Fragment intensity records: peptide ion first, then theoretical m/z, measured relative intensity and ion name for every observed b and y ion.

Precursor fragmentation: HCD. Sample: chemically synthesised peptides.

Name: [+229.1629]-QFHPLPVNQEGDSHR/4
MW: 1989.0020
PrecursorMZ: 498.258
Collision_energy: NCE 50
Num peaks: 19
120.081 6 F immonium
156.593 4 y2^2+
175.119 58 y1
200.109 3 y3^2+
286.133 2 y5^2+
312.178 11 y2
321.682 59 b3^2+
358.229 84 b1
370.208 18 b4^2+
399.210 42 y3
426.750 18 b5^2+
475.276 1 b6^2+
505.297 90 b2
514.237 5 y4
571.258 20 y5
642.356 100 b3
700.301 4 y6
739.409 3 b4
852.493 5 b5

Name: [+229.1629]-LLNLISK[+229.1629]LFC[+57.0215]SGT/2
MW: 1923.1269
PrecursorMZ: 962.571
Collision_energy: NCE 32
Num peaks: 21
343.254 100 b1
424.150 10 y4
456.338 64 b2
570.381 60 b3
571.218 3 y5
620.923 56 b7^2+
677.465 76 b8^2+
683.465 52 b4
751.000 63 b9^2+
796.549 50 b5
831.015 43 b10^2+
874.531 36 b11^2+
883.581 13 b6
903.042 32 b12^2+
1041.560 12 y7
1128.592 37 y8
1240.839 5 b7
1241.676 18 y9
1353.923 5 b8
1468.803 10 y11
1581.887 8 y12

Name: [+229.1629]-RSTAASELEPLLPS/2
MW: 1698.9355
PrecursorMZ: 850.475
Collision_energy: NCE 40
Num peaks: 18
203.103 100 y2
316.187 7 y3
386.271 6 b1
466.754 80 b7^2+
473.303 2 b2
523.296 44 b8^2+
587.817 86 b9^2+
636.343 75 b10^2+
645.388 3 b4
692.885 6 b11^2+
716.425 5 b5
803.457 6 b6
932.500 50 b7
1045.584 14 b8
1174.627 57 b9
1271.679 2 b10
1384.763 9 b11
1497.847 2 b12

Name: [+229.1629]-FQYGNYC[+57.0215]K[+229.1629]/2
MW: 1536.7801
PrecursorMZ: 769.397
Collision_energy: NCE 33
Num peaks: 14
376.276 46 y1
377.239 97 b1
505.297 100 b2
536.306 53 y2
668.361 35 b3
699.370 31 y3
725.382 20 b4
813.413 18 y4
839.425 36 b5
870.434 58 y5
1002.488 15 b6
1033.497 42 y6
1161.556 22 y7
1162.519 16 b7

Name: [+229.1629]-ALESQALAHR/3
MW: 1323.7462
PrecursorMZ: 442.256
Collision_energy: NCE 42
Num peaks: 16
156.593 9 y2^2+
175.119 80 y1
192.111 5 y3^2+
248.653 4 y4^2+
301.207 94 b1
312.178 27 y2
383.215 68 y3
414.291 100 b2
496.299 38 y4
543.334 83 b3
567.336 35 y5
630.366 21 b4
695.395 3 y6
758.425 11 b5
782.427 1 y7
829.462 3 b6

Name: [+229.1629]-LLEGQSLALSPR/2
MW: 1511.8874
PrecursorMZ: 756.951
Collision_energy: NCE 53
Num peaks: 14
175.119 51 y1
272.172 42 y2
343.254 100 b1
359.204 11 y3
456.338 57 b2
472.288 5 y4
543.325 8 y5
585.381 55 b3
642.402 29 b4
656.409 4 y6
770.461 36 b5
857.493 24 b6
928.521 3 y9
970.577 2 b7

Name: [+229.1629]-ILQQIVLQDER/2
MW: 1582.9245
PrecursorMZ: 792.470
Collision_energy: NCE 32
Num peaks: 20
175.119 21 y1
304.162 100 y2
343.254 34 b1
419.188 4 y3
456.338 19 b2
547.247 4 y4
584.397 14 b3
660.331 7 y5
712.456 20 b4
759.400 9 y6
825.540 23 b5
872.484 8 y7
924.608 22 b6
1000.542 10 y8
1037.692 12 b7
1128.601 14 y9
1165.751 5 b8
1241.685 29 y10
1280.778 32 b9
1409.820 5 b10

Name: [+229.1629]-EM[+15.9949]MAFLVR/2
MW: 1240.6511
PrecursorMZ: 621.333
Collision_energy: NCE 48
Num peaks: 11
175.119 100 y1
274.187 10 y2
359.213 35 b1
387.271 6 y3
506.248 8 b2
534.340 6 y4
605.377 10 y5
637.289 7 b3
708.326 7 b4
736.417 6 y6
855.394 2 b5

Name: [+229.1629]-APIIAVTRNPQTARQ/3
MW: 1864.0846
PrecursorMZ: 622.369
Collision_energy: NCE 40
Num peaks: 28
147.076 18 y1
301.207 100 b1
303.178 6 y2
350.690 6 y6^2+
374.215 9 y3
398.260 10 b2
475.262 10 y4
485.762 2 y8^2+
511.344 77 b3
526.345 25 b8^2+
536.286 2 y9^2+
583.366 19 b9^2+
585.821 3 y10^2+
603.321 7 y5
621.339 5 y11^2+
624.428 49 b4
631.893 2 b10^2+
677.881 6 y12^2+
695.465 46 b5
695.922 13 b11^2+
700.374 42 y6
734.423 4 y13^2+
746.446 10 b12^2+
781.964 9 b13^2+
782.950 37 y14^2+
794.534 11 b6
814.417 19 y7
895.581 3 b7

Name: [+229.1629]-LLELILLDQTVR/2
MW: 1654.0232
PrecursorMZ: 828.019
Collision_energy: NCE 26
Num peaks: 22
175.119 18 y1
274.187 4 y2
343.254 43 b1
375.235 2 y3
456.338 25 b2
503.294 100 y4
585.381 32 b3
618.321 14 y5
698.465 26 b4
731.405 17 y6
811.549 34 b5
844.489 24 y7
924.633 25 b6
957.573 22 y8
1037.717 16 b7
1070.657 27 y9
1152.744 71 b8
1199.699 25 y10
1280.803 5 b9
1312.783 34 y11
1381.850 5 b10
1480.919 3 b11

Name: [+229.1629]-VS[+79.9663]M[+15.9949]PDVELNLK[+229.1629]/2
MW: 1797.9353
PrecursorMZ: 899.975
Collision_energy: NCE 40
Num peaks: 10
329.239 45 b1
376.276 100 y1
489.360 45 y2
496.237 8 b2
603.403 34 y3
716.487 24 y4
845.529 10 y5
944.598 18 y6
1059.625 2 y7
1156.677 17 y8